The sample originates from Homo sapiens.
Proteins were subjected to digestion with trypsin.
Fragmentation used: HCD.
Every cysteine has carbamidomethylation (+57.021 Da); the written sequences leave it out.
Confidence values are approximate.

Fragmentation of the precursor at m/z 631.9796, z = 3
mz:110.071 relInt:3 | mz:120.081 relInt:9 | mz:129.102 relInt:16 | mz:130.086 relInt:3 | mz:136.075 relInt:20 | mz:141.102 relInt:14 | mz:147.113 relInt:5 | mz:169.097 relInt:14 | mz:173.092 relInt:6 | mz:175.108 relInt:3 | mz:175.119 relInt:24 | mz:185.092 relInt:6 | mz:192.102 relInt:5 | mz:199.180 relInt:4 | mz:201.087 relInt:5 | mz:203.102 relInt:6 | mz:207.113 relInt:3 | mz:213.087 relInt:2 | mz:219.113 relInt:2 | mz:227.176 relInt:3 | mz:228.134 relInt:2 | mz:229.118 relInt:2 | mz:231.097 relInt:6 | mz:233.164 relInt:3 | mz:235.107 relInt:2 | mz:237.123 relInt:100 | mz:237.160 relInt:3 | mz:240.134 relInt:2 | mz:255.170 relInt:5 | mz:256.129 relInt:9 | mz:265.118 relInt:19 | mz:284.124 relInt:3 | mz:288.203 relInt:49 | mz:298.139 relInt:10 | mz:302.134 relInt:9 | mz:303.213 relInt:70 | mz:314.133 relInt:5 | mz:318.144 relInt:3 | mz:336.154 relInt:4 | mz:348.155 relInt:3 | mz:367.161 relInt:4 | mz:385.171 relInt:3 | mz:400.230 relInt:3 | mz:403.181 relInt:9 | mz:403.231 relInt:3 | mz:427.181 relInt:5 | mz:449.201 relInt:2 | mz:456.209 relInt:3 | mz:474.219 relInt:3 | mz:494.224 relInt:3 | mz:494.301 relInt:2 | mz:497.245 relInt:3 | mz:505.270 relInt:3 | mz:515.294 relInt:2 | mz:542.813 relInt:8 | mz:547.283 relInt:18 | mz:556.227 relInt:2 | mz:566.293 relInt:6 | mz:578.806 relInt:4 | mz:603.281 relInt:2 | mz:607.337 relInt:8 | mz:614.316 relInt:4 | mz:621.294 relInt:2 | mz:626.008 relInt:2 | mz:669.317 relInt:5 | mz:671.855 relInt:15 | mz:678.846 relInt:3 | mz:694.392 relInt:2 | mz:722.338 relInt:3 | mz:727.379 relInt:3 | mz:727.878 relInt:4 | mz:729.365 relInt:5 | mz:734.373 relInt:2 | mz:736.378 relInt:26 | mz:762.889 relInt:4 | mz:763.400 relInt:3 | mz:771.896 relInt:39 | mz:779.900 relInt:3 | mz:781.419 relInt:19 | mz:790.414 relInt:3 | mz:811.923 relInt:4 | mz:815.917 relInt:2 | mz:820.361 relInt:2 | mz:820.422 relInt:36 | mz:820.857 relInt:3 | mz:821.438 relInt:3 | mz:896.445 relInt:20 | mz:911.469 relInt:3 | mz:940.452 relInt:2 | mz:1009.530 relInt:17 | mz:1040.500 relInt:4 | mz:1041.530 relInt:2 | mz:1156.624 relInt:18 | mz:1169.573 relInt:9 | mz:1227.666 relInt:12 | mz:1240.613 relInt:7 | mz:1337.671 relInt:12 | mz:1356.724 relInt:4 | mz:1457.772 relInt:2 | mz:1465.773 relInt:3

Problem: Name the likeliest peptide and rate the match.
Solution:
1. TYATTEAFIDSKYDIR (confidence 0.99)

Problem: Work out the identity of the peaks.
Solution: 175.12 y1 +R; 288.20 y2 +I; 403.23 y3 +D; 566.29 y4 +Y; 694.39 y5 +K; 781.42 y6 +S; 896.45 y7 +D; 1009.53 y8 +I; 505.27 y8++; 578.81 y9++ +F; 614.32 y10++ +A; 678.85 y11++ +E; 729.37 y12++ +T; 265.12 b2 +TY; 336.15 b3 +A; 318.14 b3-H2O; 237.12 a2; 284.12 internal-TEA-H2O; 302.13 internal-TEA; 348.16 internal-EAF; 403.18 internal-ATTE; 449.20 internal-TEAF; 494.22 internal-DSKY; 120.08 immonium F; 136.08 immonium Y

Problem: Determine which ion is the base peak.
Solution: m/z 237.123 is a2: the first 2 residues (TY), charge 1+, minus CO.

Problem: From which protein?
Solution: Synapsin-3 (SYN3, O14994), residues 279 to 294.

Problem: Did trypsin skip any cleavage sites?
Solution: n = 1; after K12.

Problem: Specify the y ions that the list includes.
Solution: y1, y2, y3, y4, y5, y6, y7, y8, y9, y10, y11 and y12.